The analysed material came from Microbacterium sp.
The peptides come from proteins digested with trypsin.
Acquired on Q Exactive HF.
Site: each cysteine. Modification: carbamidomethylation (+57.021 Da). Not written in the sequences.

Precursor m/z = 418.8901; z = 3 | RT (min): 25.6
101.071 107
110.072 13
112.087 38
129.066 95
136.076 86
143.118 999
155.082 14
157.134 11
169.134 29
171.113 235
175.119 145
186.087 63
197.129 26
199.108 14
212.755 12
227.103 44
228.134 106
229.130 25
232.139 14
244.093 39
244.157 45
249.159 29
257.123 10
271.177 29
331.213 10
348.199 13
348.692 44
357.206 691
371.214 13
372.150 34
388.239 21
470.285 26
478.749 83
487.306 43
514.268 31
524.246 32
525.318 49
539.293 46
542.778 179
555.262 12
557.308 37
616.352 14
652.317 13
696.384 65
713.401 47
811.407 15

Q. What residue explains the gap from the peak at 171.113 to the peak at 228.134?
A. The gap is 57.021, which matches glycine (G), residue mass 57.021.

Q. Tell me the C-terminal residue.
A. Residue: arginine (R).

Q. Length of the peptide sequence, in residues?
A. It has 13 residues.

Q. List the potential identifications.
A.
- GLGAGADPEVGRR | 0.99

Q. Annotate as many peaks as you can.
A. 175.119 y1; 388.239 y3; 487.306 y4; 244.157 y4^2+; 616.352 y5; 713.401 y6; 357.206 y6^2+; 478.749 y9^2+; 514.268 y10^2+; 542.778 y11^2+; 171.113 b2; 228.134 b3; 371.214 y3-NH3; 470.285 y4-NH3; 696.384 y6-NH3; 348.199 y6-H2O^2+; 348.692 y6-NH3^2+; 811.407 y7-NH3; 524.246 b7-H2O; 143.118 a2; 101.071 internal-GA-CO; 129.066 internal-GA; 186.087 internal-GAG; 199.108 internal-PE-CO; 227.103 internal-PE; 244.093 internal-GAD; 257.123 internal-GAGA; 539.293 internal-PEVGR; 112.087 imm. R-NH3